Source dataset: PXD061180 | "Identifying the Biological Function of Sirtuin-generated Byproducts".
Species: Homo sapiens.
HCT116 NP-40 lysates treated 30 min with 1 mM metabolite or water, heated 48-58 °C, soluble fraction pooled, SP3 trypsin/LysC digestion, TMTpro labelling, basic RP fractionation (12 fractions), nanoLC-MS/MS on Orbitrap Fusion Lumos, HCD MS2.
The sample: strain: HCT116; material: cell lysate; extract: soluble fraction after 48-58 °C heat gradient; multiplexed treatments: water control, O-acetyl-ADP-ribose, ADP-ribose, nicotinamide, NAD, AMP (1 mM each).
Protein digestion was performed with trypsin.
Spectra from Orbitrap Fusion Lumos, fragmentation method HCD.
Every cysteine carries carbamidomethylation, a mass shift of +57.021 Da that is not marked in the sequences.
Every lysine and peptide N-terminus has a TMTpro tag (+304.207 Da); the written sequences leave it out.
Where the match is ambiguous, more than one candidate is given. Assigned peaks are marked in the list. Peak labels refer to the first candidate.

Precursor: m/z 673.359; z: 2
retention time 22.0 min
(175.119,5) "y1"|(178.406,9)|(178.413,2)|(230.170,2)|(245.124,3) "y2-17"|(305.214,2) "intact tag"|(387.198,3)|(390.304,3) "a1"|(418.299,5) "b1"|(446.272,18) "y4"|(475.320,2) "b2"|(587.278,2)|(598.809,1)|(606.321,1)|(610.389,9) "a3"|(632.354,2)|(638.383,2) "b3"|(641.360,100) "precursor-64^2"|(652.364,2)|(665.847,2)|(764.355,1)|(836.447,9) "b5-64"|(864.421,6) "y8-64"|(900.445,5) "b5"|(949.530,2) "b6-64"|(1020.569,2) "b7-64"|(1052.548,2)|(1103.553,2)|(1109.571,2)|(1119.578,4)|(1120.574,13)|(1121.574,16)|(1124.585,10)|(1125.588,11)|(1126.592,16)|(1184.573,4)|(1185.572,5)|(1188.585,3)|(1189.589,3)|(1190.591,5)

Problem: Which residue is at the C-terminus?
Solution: Arginine, written R.

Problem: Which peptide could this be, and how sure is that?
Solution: LGYM[Oxidation]DLASR
Probability: 99%

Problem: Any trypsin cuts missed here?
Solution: No missed sites.

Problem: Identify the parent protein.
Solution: Leucyl-cystinyl aminopeptidase (LNPEP, Q9UIQ6), residues 782 to 790.

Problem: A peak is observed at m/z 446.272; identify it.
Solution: The ion at m/z 446.272 is y4, corresponding to the last 4 residues (LASR), charge 1+.

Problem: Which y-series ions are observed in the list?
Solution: y1 and y4.